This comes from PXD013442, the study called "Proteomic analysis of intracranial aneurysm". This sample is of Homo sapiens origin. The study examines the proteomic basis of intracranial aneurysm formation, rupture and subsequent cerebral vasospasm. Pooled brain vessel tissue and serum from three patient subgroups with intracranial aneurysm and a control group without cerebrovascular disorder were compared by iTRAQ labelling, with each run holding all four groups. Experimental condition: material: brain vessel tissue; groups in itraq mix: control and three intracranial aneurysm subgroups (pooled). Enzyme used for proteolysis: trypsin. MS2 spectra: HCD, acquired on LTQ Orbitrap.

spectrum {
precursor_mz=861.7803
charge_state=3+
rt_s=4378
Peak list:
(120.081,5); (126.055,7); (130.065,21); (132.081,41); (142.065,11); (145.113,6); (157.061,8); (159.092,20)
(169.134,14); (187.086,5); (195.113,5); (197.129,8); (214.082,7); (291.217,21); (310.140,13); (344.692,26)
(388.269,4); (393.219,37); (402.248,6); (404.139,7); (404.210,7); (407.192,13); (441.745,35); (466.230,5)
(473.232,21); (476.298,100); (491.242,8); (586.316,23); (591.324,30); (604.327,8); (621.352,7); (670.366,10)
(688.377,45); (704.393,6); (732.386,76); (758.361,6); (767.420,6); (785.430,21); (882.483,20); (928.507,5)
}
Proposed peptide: [iTRAQ4plex]-MQSLQPVVSC[Carbamidomethyl]GWLAPPPN[Deamidated]GQK[iTRAQ4plex] (99%)
Modifications: an iTRAQ 4-plex tag on the N-terminus, carbamidomethylation on C10, deamidation on N18 and an iTRAQ 4-plex tag on K21; Formula: C109[13C]6H183N29[15N]2O32S2; Calculated monoisotopic mass: 2582.3229 Da; Share of listed intensity explained: 79%; Cleavages seen: 11 of 20; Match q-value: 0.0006; Source protein: Sushi domain-containing protein 2 (SUSD2, Q9UGT4); Protein positions: 716-736; Taxon: Homo sapiens
Interpreted peaks: immonium W at 159.092 | internal-PV-CO at 169.134 | internal-PP at 195.113 | internal-PV at 197.129 | y1 at 291.217 | internal-PPN[Deamidated] at 310.140 | y5++ at 344.692 | y6++ at 393.219 | y2-NH3 at 402.248 | internal-C[Carbamidomethyl]GW at 404.139 | b2 at 404.210 | internal-PPPN[Deamidated] at 407.192 | y7++ at 441.745 | b3-H2O at 473.232 | y3 at 476.298 | b3 at 491.242 | b4-H2O at 586.316 | y4 at 591.324 | b4 at 604.327 | y5 at 688.377 | a5 at 704.393 | b5 at 732.386 | y6 at 785.430 | y7 at 882.483 | b7 at 928.507